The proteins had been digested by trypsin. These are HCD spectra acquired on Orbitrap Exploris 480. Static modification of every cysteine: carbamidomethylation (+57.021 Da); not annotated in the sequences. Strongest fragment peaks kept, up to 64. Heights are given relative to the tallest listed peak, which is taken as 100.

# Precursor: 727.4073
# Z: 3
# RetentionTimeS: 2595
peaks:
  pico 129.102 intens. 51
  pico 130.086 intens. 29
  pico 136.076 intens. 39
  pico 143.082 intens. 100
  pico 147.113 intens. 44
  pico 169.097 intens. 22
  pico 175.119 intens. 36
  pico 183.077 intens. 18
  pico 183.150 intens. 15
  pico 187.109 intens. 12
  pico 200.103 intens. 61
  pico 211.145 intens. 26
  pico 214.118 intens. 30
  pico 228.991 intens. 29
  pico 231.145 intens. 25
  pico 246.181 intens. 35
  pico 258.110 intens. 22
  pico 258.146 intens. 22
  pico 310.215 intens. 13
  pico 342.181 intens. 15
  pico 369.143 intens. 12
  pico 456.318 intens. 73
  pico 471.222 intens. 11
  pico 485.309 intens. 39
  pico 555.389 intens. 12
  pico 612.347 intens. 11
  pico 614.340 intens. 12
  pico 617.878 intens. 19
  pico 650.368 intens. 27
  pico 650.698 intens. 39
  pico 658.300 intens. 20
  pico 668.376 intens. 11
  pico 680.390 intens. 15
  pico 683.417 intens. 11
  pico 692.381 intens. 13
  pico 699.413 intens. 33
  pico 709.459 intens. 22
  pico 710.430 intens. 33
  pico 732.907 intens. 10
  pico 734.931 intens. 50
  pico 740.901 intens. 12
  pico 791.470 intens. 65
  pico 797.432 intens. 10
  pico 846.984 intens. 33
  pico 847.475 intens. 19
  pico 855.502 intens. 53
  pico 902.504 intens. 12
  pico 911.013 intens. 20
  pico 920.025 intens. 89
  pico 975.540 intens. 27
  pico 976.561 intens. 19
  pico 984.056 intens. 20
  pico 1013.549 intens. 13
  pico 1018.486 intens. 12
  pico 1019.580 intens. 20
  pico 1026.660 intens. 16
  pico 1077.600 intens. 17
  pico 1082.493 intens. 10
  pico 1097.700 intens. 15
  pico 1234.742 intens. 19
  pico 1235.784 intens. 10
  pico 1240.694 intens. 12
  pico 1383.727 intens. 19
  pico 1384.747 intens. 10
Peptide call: AAAQEQLAYHATKLEVPLVK (secure)
Mods: none | Calculated mass: 2179.2001 Da | Mass error: -0.0 ppm | Explained intensity: 64% | Residues whose order the peaks leave open: T12-K13, L14-E15, P17-L18
What each peak is: y1-H2O (129.102); y1-NH3 (130.086); imm. Y (136.076); b2 (143.082); y1 (147.113); int PL-CO (183.150); int AQ (200.103); int PL (211.145); b3 (214.118); y2 (246.181); int QE (258.110); int VPL (310.215); b4 (342.181); y4 (456.318); b5 (471.222); y5 (555.389); y11++ (617.878); y12++ (699.413); y13++ (734.931); y14++ (791.470); y15-NH3++ (846.984); y15++ (855.502); y16-H2O++ (911.013); y16++ (920.025); y17-NH3++ (975.540); y17++ (984.056); y18++ (1019.580); y9 (1026.660); y10 (1097.700); y11 (1234.742); b13 (1383.727)